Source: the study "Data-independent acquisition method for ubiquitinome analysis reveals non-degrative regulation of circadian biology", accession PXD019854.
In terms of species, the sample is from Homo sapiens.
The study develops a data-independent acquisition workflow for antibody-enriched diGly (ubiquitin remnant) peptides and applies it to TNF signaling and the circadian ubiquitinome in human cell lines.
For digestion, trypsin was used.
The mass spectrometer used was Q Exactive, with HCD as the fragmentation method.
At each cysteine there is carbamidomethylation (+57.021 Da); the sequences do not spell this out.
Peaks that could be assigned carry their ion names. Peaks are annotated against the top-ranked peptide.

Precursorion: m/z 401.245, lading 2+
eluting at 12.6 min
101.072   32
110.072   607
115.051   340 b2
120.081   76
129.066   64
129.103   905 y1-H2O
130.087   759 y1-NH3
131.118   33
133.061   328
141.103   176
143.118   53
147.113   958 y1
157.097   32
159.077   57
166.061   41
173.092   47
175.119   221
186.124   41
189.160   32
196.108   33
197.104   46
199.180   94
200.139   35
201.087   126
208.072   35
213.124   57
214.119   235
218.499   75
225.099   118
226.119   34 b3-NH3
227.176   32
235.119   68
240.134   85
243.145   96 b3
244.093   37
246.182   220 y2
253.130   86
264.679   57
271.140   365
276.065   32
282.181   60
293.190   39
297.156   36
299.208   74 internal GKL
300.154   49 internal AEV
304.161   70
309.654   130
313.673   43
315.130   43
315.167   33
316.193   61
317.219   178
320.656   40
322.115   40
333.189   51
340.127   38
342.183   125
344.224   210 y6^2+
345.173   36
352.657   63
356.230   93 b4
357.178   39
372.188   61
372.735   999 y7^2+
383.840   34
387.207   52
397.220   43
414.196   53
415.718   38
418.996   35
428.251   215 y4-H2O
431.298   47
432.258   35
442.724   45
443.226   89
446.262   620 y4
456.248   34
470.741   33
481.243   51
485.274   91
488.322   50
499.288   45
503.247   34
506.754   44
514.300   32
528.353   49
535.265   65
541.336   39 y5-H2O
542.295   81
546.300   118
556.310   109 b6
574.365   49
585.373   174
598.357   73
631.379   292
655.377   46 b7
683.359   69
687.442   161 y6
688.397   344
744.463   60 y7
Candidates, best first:
1) GGKLAEVK | 45%
2) NLKEAVK | 15%
The evidence is split between these peptides.
Neutral mass: 800.475 Da